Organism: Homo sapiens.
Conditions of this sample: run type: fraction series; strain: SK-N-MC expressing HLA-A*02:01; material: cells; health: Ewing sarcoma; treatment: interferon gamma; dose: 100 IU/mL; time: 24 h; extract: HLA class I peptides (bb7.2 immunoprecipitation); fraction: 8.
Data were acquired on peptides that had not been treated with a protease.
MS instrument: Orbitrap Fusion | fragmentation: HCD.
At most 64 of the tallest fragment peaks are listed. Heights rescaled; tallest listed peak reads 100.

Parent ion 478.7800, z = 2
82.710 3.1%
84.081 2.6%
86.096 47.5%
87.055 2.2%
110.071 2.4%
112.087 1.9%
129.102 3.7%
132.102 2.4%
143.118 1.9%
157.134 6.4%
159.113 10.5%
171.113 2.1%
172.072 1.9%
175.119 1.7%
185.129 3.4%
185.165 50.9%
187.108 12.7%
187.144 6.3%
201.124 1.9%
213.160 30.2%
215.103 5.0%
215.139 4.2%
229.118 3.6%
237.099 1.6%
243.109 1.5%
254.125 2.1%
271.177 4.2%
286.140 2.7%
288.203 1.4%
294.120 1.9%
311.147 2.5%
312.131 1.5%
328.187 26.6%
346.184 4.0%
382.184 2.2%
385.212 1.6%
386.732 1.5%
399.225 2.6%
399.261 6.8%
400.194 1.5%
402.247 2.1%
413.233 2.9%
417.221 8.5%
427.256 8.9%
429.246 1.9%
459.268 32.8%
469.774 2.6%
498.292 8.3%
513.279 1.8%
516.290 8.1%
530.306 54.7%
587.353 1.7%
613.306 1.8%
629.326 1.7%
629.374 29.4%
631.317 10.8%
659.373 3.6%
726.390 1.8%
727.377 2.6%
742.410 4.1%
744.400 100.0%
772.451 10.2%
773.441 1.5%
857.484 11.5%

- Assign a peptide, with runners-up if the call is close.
  VLDVAGNRL (0.99)

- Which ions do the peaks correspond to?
  744.400 -> y7, 530.306 -> y5, 185.165 -> a2, 86.096 -> immonium L/I, 459.268 -> y4, 213.160 -> b2, 629.374 -> y6, 328.187 -> b3, 187.108 -> int. DV-28, 857.484 -> y8, 427.256 -> b4, 498.292 -> b5, 399.261 -> a4, 215.103 -> int. DV, 271.177 -> y2-17, 229.118 -> int. LD, 413.233 -> b8(2+), 286.140 -> int. DVA, 469.774 -> precursor-18(2+), 399.225 -> int. LDVA, 727.377 -> y7-17, 132.102 -> y1, 87.055 -> immonium N, 402.247 -> y3, 171.113 -> int. VA, 172.072 -> int. GN, 201.124 -> int. LD-28, 143.118 -> int. VA-28, 112.087 -> immonium R-17, 429.246 -> y8(2+), 726.390 -> y7-18, 513.279 -> y5-17, 243.109 -> int. AGN, 288.203 -> y2

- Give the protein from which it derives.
  Protein scribble homolog (SCRIB, Q14160), residues 362 to 370 (not unique: other genes encoding it, 1).

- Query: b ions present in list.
  b2, b3, b4, b5 and b8.